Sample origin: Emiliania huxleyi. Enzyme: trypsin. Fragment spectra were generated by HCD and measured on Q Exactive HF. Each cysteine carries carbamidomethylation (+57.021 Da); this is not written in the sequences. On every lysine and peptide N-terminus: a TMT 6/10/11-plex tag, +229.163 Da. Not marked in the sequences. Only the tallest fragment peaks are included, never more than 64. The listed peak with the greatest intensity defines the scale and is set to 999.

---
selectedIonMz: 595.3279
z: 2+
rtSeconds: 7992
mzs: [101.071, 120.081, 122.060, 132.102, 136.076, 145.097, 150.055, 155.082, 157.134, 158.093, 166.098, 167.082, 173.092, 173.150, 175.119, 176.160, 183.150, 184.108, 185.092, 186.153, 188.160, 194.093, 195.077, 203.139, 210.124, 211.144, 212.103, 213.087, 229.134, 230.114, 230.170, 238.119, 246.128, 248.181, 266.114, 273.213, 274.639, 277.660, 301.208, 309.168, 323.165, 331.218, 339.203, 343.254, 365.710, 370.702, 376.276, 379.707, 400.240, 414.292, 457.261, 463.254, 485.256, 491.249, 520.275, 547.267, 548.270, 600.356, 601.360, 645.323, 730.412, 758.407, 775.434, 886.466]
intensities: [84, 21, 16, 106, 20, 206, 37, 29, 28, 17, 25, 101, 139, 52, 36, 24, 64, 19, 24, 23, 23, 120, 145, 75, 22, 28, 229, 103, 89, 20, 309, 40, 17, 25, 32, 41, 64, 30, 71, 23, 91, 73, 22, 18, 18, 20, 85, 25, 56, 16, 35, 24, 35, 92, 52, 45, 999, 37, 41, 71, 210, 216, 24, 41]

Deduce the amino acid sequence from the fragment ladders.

The precursor at m/z 595.3279, charge 2+, has a neutral mass of 1188.641 Da.

The b series goes from the N-terminus, and its starting value is a proton (1.007):
b1 331.218: +330.211 = T with the terminal +229.16
b2 491.249: +160.031 = C(+57.02)
b3 548.270: +57.021 = G
b4 645.323: +97.053 = P
b5 758.407: +113.084 = L/I
b6 886.466: +128.059 = Q
What remains between the final b ion and the whole peptide (MH+, less water)? 285.17 = an unread stretch

These steps get as far as TCGPLQ<285.17>, leaving the gaps open. Any L could be I.

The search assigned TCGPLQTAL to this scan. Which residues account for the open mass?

Gap 285.17 -> TAL (285.169)
Whole peptide: calculated 1188.638 Da, measured 1188.641.

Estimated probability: 0.99
Interpreted peaks: 101.071 immonium Q, 132.102 y(1), 203.139 y(2), 230.170 intact tag, 331.218 b(1), 339.203 internal-PLQ, 463.254 a(2), 491.249 b(2), 520.275 a(3), 548.270 b(3), 645.323 b(4), 730.412 a(5), 758.407 b(5), 886.466 b(6)